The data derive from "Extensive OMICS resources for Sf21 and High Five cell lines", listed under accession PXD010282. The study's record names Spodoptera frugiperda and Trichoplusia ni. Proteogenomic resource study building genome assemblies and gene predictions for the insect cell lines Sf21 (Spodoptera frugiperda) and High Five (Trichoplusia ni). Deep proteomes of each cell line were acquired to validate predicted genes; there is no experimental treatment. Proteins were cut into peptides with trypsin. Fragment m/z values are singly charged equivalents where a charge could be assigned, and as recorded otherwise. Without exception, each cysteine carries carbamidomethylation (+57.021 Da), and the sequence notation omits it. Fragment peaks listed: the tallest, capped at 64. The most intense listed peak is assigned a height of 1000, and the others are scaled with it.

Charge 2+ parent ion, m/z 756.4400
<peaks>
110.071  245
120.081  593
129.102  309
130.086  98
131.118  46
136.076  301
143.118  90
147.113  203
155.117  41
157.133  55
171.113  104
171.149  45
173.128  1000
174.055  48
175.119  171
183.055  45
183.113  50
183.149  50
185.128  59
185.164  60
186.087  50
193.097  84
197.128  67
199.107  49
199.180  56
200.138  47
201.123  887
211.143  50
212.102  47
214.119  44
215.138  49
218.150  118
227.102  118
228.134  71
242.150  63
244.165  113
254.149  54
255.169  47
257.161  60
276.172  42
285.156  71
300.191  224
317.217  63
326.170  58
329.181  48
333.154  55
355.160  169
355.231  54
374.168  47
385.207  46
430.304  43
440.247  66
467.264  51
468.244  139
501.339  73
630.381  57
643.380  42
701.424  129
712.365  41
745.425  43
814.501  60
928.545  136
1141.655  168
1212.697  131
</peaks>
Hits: {"TVVAGGVNLAEALVAK": "99%"}
Backbone bonds with an ion: 12 of 15
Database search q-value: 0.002
Specificity: one end was not made by the enzyme
Residues whose order the peaks leave open: T1-V2, G5-V7
Ions assigned:
173.128  a2+
201.123  b2+
129.102  y1-H2O+
300.191  b3+
147.113  y1+
1141.655  y12+
928.545  y9+
1212.697  y13+
701.424  y7+
218.150  y2+
171.113  int. VA
130.086  y1-NH3+
143.118  int. VA-CO
501.339  y5+
285.156  int. VAGG
228.134  int. NL
317.217  y3+
814.501  y8+
185.128  int. LA
630.381  y6+
157.133  int. LA-CO
355.231  int. ALVA
467.264  b6-H2O+
183.113  b2-H2O+
186.087  int. AGG
200.138  y2-H2O+
385.207  int. LAEA
214.119  int. VN
430.304  y4+